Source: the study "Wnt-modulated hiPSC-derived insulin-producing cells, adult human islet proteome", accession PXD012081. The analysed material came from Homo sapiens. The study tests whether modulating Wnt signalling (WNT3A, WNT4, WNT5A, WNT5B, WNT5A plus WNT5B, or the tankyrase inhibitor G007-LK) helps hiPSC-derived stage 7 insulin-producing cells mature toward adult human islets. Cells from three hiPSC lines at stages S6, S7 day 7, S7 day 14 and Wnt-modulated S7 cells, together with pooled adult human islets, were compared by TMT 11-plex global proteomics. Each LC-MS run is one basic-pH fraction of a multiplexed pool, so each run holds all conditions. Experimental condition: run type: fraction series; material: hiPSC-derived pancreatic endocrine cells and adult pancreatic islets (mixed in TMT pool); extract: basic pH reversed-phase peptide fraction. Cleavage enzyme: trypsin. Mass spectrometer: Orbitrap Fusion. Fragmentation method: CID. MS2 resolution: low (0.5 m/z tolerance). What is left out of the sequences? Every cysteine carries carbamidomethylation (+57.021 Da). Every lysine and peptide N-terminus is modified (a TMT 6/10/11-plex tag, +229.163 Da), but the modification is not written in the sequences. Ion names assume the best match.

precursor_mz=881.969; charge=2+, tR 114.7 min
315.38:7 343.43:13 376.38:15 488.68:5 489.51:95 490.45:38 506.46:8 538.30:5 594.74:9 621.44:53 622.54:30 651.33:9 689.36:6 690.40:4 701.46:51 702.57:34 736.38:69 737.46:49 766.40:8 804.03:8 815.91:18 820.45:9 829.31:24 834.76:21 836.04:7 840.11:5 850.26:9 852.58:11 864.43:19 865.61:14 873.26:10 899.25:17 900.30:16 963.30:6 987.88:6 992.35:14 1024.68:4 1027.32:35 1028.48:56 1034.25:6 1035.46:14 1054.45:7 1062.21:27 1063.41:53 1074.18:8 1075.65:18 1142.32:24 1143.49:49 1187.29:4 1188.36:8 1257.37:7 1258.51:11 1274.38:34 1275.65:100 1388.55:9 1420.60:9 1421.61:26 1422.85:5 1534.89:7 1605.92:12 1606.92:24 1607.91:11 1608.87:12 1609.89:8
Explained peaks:
376.38: y1
489.51: y2
701.46: y4
864.43: y5
1027.32: y6
1142.32: y7
1420.60: y9
621.44: b3
736.38: b4
899.25: b5
1062.21: b6
1274.38: b8
315.38: a1
1034.25: a6
490.45: y2 M+1
Likeliest peptide: IYDDYYPDLK
P(correct): 99%
Alternative assignments: n/a
Monoisotopic mass: 1761.9231 Da; Matched intensity: 38%; Bonds covered: 7 of 9; Protein: Coxsackievirus and adenovirus receptor (CXADR, P78310); Observed mass: 1761.923 Da